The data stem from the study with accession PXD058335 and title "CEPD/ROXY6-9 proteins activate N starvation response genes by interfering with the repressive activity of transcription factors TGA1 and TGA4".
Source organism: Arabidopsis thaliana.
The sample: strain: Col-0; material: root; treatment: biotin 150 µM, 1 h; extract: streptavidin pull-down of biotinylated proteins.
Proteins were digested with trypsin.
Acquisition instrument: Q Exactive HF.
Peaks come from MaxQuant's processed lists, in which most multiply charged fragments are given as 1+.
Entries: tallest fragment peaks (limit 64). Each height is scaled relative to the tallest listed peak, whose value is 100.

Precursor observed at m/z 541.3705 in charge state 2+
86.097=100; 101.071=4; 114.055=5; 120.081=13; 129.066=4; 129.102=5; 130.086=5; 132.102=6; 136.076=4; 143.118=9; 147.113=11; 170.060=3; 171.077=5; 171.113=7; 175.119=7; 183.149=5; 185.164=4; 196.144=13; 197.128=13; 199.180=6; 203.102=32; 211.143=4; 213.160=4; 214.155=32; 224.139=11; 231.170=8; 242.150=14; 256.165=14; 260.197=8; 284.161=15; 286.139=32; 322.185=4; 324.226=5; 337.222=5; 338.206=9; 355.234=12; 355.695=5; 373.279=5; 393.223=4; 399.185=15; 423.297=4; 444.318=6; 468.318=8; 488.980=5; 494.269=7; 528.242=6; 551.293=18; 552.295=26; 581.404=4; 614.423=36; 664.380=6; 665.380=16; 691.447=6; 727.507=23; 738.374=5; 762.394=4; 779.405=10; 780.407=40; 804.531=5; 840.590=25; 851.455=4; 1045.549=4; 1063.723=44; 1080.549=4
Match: QILLGLALLK
P(correct): 99%
Modified residues: none | Calculated monoisotopic mass: 1080.7271 Da | Share of listed intensity explained: 44% | Bond coverage: 7 of 9 | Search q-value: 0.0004 | Stretches of unproven order: Q1-I2, G5-L6
What each peak is:
147.113: y1
260.197: y2
373.279: y3
444.318: y4
614.423: y6
727.507: y7
840.590: y8
242.150: b2
355.234: b3
468.318: b4
129.102: y1-H2O
130.086: y1-NH3
224.139: b2-H2O
337.222: b3-H2O
338.206: b3-NH3
691.447: b7-H2O
804.531: b8-H2O
101.071: a1
214.155: a2
143.118: int(LG-CO)
171.113: int(LG)
86.097: immonium L/I